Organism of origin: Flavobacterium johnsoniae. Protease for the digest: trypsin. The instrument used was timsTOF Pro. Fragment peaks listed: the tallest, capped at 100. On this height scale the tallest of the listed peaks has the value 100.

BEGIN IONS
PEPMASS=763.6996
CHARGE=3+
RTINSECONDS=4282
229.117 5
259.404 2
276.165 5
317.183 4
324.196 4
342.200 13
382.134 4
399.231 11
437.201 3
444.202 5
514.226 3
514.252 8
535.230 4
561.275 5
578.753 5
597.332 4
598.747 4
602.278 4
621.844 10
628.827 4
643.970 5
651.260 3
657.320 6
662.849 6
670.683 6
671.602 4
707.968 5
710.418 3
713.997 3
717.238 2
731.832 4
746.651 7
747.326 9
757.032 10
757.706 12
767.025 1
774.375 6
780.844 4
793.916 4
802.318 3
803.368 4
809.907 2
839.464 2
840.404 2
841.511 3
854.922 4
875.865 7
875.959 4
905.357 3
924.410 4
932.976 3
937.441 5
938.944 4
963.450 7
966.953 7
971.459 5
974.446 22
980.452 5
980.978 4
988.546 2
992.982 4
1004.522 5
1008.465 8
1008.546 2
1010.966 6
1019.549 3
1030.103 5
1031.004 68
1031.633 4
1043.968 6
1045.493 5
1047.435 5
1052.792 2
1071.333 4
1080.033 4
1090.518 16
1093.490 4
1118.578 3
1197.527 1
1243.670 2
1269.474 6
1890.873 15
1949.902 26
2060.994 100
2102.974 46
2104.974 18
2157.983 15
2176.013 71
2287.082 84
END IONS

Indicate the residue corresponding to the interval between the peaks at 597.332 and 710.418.
Observed 113.086, residue mass 113.084, matched to leucine or isoleucine (L/I).

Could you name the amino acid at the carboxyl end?
Lysine, symbol K.

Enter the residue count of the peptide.
Residue count: 20.

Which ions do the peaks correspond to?
229.117 [b2], 324.196 [b3-H2O], 342.200 [b3], 399.231 [b4], 514.252 [b5], 597.332 [y5], 621.844 [y10++], 710.418 [y6], 757.706 [p-H2O+++], 803.368 [b8], 839.464 [y7], 937.441 [y16-NH3++], 974.446 [y17++], 1031.004 [y18++], 1047.435 [b10], 1890.873 [y16], 2060.994 [y18], 2157.983 [y19-H2O], 2176.013 [y19]

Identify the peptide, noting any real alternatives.
IDLGN(+0.98)GTMEDQKFELSSIYK
Estimated probability: 98%

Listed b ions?
b2, b3, b4, b5, b8 and b10.

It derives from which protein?
Copper homeostasis protein (Lipoprotein) (SAMN05444388_11276, A0A1M5TX98), residues 67 to 86.

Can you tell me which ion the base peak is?
The peak at m/z 2060.994 is y18: the last 18 residues (LGNGTMEDQKFELSSIYK), charge 1+.

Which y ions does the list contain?
y5, y6, y7, y10, y16, y17, y18 and y19.